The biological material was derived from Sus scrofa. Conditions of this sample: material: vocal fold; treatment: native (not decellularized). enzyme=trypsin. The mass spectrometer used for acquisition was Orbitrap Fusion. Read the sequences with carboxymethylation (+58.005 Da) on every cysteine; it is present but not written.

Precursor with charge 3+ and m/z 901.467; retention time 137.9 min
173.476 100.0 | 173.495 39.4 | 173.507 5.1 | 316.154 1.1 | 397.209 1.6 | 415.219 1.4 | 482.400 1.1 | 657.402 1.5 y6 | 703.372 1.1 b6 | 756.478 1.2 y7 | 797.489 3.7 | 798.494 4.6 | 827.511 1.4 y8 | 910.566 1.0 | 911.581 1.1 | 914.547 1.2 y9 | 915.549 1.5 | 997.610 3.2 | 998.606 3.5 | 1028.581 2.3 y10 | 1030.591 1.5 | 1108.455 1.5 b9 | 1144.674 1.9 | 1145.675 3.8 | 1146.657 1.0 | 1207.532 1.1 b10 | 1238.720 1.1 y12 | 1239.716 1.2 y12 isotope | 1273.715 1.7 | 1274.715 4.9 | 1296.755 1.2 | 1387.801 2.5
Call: VYVNQVCEDVLSGPLNSAVQLAGLR
Confidence: 90%
Modifications: only the fixed ones
Theoretical neutral mass: 2701.3745 Da
Matched intensity: 7%
Bonds covered: 9 of 24
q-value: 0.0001
Neutral mass: 2701.379 Da
Order not fixed by the main ion series: V1-V6, C7-D9, L11-G13, P14-L15, Q20-R25
Likely interfering peptide: LDSVIEFSIPDALLIR (2+, m/z 901.01): b4 415.219; y7 797.489; y8 910.566; y10 1144.674; y11 1273.715